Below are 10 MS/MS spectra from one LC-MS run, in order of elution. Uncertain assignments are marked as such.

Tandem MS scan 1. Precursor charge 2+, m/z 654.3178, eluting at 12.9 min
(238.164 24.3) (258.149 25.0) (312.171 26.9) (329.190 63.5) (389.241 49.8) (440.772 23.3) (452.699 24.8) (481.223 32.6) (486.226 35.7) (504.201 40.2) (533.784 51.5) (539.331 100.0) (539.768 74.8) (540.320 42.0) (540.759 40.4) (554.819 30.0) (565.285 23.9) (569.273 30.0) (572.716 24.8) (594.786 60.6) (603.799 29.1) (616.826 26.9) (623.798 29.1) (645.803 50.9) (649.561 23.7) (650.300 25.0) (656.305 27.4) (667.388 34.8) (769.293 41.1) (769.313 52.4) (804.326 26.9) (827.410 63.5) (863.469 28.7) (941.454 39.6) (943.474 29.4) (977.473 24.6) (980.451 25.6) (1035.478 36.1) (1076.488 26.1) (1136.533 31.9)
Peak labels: 329.190 y(3) +PGR, 539.331 y(5) +PI, 667.388 y(6) +Q, 827.410 y(7) +C[+57.0215], 941.454 y(8) +N, 539.768 y(9) 2+ +H, 603.799 y(10) 2+ +Q, 481.223 b(4), 769.313 b(6) +C[+57.0215]Q, 1076.488 b(9) +PIP, 312.171 y(3)-NH3, 645.803 precursor-NH3 2+
Peptide: TQHNC[+57.0215]QPIPGR
Match probability: 0.99
Also possible: n/a
Formula: C53H86N20O17S
Mass error: +0.8 ppm
Intensity explained: 40%
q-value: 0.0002
Neutral mass: 1306.621 Da

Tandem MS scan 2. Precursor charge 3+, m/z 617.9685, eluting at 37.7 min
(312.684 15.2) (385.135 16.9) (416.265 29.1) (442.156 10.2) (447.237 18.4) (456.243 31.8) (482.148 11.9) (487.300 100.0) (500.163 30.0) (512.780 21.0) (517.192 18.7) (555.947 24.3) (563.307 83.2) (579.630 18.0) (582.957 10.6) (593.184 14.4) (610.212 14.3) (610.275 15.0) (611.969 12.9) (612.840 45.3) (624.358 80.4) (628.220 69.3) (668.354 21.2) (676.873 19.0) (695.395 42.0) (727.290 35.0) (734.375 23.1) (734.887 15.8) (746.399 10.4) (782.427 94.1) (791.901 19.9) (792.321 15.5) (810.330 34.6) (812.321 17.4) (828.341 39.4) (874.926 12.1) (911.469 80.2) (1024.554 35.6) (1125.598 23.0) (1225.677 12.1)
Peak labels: 416.265 y(3) +IQR, 487.300 y(4) +A, 624.358 y(5) +H, 312.684 y(5) 2+, 695.395 y(6) +A, 782.427 y(7) +S, 911.469 y(8) +E, 456.243 y(8) 2+, 1024.554 y(9) +I, 512.780 y(9) 2+, 1125.598 y(10) +T, 563.307 y(10) 2+, 612.840 y(11) 2+ +V, 676.873 y(12) 2+ +Q, 734.375 y(13) 2+ +D, 791.901 y(14) 2+ +D, 555.947 y(15) 3+ +T[-18.0106], 385.135 b(4), 500.163 b(5) +D, 628.220 b(6) +Q, 727.290 b(7) +V, 828.341 b(8) +T, 447.237 y(8)-H2O 2+, 668.354 y(12)-NH3 2+, 482.148 b(5)-H2O, 610.212 b(6)-H2O, 810.330 b(8)-H2O, 611.969 precursor-H2O 3+, 442.156 int. T[-18.0106]DDQ
Peptide: DAT[-18.0106]DDQVTIESAHAIQR
Match probability: 0.55
Also possible: D[-18.0106]ATDDQVTIESAHAIQR (0.30)
The fragments leave the site open.
Neutral mass: 1850.884 Da

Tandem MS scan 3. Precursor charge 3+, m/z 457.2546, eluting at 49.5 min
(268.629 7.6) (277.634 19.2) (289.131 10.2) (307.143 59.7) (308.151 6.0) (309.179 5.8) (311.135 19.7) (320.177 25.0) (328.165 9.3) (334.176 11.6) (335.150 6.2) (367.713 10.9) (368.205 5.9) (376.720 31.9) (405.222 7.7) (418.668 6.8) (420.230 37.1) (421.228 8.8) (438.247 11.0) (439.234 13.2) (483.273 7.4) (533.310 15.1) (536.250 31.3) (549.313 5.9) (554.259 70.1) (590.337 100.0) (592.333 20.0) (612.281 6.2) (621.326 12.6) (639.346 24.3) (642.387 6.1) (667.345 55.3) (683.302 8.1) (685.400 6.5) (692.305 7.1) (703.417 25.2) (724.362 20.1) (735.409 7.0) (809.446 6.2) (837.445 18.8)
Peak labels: 307.143 y(2) +C[+57.0215]K, 420.230 y(3) +I, 533.310 y(4) +L, 590.337 y(5) +G, 703.417 y(6) +I, 554.259 b(5), 277.634 b(5) 2+, 667.345 b(6) +L, 334.176 b(6) 2+, 837.445 b(8) +IG, 311.135 b(3)-H2O, 439.234 b(4)-H2O, 536.250 b(5)-H2O, 268.629 b(5)-H2O 2+, 639.346 a(6)
Peptide: QAEKD[-18.0106]LIGLIC[+57.0215]K
Match probability: 0.45
Also possible: QAE[-18.0106]KDLIGLIC[+57.0215]K (0.45)
The fragments leave the site open.
Neutral mass: 1368.742 Da

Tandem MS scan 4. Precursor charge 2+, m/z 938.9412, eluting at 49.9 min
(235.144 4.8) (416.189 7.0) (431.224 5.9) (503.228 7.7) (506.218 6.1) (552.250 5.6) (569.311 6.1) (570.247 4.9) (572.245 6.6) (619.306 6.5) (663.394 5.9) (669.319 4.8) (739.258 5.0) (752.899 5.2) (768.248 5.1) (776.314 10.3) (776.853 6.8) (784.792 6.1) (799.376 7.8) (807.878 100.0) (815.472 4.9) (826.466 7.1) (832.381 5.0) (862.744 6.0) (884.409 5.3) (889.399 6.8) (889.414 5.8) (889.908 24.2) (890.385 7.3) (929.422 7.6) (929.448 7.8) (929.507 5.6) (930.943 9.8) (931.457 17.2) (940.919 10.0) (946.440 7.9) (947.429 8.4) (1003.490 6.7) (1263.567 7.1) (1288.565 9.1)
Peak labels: 416.189 y(3) +PYH, 503.228 y(4) +S, 776.314 y(7) +TGD, 889.399 y(8) +L, 946.440 y(9) +G, 1288.565 y(12) +DQV, 807.878 y(16) 2+, 431.224 b(4), 832.381 b(8), 931.457 b(9) +V, 235.144 a(2), 570.247 int. PAGTDQ
Peptide: VYPAGTDQVGLTGDSPYH
Match probability: 0.99
Also possible: n/a
Formula: C83H121N21O29
Mass error: +2.1 ppm
Intensity explained: 48%
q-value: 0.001
Neutral mass: 1875.868 Da

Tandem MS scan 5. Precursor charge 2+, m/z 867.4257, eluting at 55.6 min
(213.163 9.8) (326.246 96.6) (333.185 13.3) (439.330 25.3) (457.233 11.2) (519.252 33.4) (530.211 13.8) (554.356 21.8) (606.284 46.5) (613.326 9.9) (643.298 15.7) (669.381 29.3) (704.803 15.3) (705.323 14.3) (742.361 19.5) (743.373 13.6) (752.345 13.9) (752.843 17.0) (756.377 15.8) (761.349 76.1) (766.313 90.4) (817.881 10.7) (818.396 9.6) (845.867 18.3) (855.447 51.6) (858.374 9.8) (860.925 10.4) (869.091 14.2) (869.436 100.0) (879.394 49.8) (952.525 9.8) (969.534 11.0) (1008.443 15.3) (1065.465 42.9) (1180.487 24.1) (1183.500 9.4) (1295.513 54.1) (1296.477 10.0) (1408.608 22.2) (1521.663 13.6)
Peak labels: none made
Peptide: no peptide assigned
Neutral mass: 1732.837 Da

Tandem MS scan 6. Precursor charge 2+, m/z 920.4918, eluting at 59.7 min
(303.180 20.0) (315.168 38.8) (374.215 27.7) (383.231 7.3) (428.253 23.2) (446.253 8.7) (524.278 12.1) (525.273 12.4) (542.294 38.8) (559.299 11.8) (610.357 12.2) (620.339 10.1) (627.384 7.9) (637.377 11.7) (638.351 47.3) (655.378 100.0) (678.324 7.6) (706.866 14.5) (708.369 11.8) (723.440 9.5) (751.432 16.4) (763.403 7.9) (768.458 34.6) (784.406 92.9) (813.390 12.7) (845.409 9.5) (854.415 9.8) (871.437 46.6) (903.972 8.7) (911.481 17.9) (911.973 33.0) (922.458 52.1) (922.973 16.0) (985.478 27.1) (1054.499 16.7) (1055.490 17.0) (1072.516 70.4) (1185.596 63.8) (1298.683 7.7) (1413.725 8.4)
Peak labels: 303.180 y(2) +QR, 374.215 y(3) +A, 559.299 y(5) +NA, 784.406 y(7) +PQ, 315.168 b(3) +SNL, 428.253 b(4) +L, 542.294 b(5) +N, 655.378 b(6) +I, 524.278 b(5)-H2O, 525.273 b(5)-NH3, 637.377 b(6)-H2O, 638.351 b(6)-NH3, 627.384 a(6)
Peptide: SNLLNITSNPPQNAAQR isolated at M+2
Match probability: 0.95
Also possible: n/a
Formula: C76H128N26O27
Intensity explained: 44%
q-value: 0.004
Source protein: Nuclear pore complex protein Nup205-like protein (EDS130_LOCUS30237, A0A814V703)
Neutral mass: 1838.969 Da (M+2 peak)

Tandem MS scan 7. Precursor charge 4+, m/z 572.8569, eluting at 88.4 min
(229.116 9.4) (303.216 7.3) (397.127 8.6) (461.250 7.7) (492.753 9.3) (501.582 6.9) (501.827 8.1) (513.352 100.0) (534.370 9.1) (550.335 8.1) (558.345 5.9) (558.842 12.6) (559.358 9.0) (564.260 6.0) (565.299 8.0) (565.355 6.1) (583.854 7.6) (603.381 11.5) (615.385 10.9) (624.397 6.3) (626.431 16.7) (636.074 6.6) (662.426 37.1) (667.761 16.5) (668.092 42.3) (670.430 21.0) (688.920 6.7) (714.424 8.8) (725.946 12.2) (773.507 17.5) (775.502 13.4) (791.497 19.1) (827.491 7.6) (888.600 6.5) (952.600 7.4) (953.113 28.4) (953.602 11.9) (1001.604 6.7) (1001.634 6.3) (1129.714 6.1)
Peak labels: none made
Peptide: unidentified
Neutral mass: 2287.398 Da

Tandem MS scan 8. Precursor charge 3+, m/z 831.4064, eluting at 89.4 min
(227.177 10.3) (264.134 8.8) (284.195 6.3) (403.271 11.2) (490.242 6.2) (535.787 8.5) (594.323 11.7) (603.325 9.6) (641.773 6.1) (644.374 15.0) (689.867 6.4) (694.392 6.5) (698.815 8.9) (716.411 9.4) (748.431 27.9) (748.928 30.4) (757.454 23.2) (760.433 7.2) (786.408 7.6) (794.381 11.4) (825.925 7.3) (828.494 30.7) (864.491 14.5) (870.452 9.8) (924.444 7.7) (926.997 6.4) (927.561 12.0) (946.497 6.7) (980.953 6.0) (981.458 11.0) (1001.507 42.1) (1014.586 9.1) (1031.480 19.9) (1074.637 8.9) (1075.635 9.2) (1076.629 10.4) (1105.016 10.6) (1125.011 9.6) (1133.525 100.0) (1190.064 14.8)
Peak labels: none made
Peptide: no confident match
Neutral mass: 2491.197 Da

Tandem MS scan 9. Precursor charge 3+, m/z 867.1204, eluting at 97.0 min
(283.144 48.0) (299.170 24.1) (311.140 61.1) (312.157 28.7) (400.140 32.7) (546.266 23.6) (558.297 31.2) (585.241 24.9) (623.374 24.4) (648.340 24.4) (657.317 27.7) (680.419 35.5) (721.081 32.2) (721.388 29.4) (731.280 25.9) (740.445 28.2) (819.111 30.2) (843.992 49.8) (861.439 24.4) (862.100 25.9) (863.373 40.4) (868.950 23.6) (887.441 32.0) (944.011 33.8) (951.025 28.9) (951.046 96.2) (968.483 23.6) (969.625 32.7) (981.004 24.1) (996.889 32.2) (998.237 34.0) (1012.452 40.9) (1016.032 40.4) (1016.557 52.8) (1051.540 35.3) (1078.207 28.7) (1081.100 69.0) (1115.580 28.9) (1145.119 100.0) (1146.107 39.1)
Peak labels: 843.992 y(14) 2+, 951.046 y(16) 2+ +DV, 1016.557 y(17) 2+ +M, 1145.119 y(19) 2+ +EQ, 311.140 b(2) +FY, 283.144 a(2)
Peptide: FYEQMDVESLLNYVKPILID[+14.0157]R
Match probability: 0.20
Also possible: FYEQMDVE[+14.0157]SLLNYVKPILIDR (0.10)
The fragments leave the site open.
Neutral mass: 2598.339 Da

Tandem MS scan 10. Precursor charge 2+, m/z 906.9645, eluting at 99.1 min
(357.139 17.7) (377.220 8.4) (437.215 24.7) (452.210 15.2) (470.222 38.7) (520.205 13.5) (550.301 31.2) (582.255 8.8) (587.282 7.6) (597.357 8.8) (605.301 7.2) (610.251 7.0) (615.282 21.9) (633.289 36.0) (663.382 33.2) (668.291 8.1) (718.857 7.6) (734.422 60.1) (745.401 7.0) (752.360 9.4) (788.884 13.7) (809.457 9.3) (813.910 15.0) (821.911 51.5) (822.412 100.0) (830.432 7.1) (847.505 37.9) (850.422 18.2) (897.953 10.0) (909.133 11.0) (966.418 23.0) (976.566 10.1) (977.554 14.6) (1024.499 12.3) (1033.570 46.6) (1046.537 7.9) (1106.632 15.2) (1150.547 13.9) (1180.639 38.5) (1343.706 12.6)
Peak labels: 437.215 y(3) +FDR, 550.301 y(4) +L, 663.382 y(5) +L, 734.422 y(6) +A, 847.505 y(7) +I, 1033.570 y(9) +GE, 1180.639 y(10) +F, 1343.706 y(11) +Y, 821.911 y(14) 2+ +PSD, 850.422 y(15) 2+ +G, 470.222 b(5), 633.289 b(6) +Y, 966.418 b(9) +FGE, 1150.547 b(11) +IA, 452.210 b(5)-H2O, 615.282 b(6)-H2O, 897.953 precursor-H2O 2+, 357.139 int. GPSD, 610.251 int. PSDYF, 822.412 y(14) 2+ 13C
Peptide: LGPSDYFGEIALLFDR
Match probability: 0.99
Also possible: n/a
Formula: C85H125N19O25
Mass error: +2.8 ppm
Intensity explained: 76%
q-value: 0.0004
Neutral mass: 1811.914 Da

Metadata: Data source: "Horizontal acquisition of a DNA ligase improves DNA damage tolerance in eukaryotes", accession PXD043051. Biological source: Adineta vaga. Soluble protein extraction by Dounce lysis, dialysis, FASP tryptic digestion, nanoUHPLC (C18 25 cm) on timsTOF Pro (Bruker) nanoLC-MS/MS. Experimental condition: material: whole animal soluble protein extract. enzyme=trypsin. The mass spectrometer used for acquisition was timsTOF Pro.